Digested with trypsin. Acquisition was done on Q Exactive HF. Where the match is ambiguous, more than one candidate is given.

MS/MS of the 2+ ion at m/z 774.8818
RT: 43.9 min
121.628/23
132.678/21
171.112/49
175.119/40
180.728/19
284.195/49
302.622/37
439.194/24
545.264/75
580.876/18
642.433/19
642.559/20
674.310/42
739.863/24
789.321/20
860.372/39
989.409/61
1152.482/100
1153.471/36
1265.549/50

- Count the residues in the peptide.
  14 residues in total.

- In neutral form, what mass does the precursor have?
  Using (m/z − 1.00728) × 2, the mass is 1547.749 Da.

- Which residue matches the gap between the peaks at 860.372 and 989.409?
  Gap: 129.037 | Match: glutamate (E) | Residue mass: 129.043

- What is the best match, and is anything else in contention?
  VAIIYEADEPSEGR (confidence 99%)

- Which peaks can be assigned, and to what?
  * 1152.482 = y10
* 545.264 = y5
* 989.409 = y9
* 1265.549 = y11
* 171.112 = b2
* 284.195 = b3
* 674.310 = y6
* 175.119 = y1
* 860.372 = y8

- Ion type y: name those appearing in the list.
  y1, y5, y6, y8, y9, y10 and y11.

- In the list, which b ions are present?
  b2 and b3.

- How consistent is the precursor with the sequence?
  Compared with the calculated m/z (774.8807), the error amounts to +1.5 ppm.